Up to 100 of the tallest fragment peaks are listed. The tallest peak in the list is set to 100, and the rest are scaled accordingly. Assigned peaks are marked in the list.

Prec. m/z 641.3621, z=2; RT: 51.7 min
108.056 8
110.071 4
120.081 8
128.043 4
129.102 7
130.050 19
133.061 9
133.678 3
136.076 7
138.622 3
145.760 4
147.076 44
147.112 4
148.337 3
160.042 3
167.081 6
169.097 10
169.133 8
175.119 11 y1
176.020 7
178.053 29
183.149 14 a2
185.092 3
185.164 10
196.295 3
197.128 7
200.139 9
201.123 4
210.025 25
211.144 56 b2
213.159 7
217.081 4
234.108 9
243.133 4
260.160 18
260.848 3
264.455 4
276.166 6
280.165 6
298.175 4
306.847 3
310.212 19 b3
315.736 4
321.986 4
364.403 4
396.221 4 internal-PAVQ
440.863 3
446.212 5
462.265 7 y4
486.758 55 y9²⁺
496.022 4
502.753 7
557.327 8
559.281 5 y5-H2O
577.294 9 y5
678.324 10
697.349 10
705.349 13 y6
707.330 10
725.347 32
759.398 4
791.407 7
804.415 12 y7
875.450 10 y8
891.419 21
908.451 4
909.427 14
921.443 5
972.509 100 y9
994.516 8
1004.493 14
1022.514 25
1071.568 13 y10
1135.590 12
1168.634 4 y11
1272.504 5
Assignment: LPVPAVQDTVSR
Match confidence: firm, 99%
Modified residues: none
Elemental formula: C56H96N16O18
Calculated mass: 1280.7089 Da
Backbone bonds with an ion: 9 of 11
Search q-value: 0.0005
Source protein: carnitine O-palmitoyltransferase (CPT1A, A0A0B8RVZ5)
Location: 174-185

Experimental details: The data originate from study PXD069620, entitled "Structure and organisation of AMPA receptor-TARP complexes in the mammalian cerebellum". The sample material stems from Sus scrofa domesticus. Conditions of this sample: material: cerebellar synaptosome AMPA receptor complexes; treatment: GluA4 nanobody (Nb74) pull-down. The peptides result from digestion with trypsin. Fragment spectra were generated by HCD and measured on Q Exactive Plus.